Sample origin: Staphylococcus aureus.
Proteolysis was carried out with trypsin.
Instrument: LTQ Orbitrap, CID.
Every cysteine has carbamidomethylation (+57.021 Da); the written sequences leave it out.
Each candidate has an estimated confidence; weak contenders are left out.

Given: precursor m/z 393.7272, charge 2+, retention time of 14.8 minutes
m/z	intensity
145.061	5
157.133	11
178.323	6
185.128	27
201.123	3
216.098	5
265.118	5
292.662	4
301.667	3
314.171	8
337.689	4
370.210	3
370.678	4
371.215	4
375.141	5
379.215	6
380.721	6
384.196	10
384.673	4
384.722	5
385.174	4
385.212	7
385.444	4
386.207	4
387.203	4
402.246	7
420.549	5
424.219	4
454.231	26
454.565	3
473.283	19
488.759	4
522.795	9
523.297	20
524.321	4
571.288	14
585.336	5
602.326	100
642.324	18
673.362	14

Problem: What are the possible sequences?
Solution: LAEANLR 0.90

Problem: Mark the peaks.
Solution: y3 +NLR at 402.246; y4 +A at 473.283; y5 +E at 602.326; y5++ at 301.667; y6 +A at 673.362; b2 +LA at 185.128; b3 +E at 314.171; b4 +A at 385.212; y5-H2O++ at 292.662; a2 at 157.133; prec-H2O++ at 384.722

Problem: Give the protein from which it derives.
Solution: RNA polymerase sigma factor SigA (sigA, P0A0I8), residues 135 to 141.

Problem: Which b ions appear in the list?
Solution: b2, b3 and b4.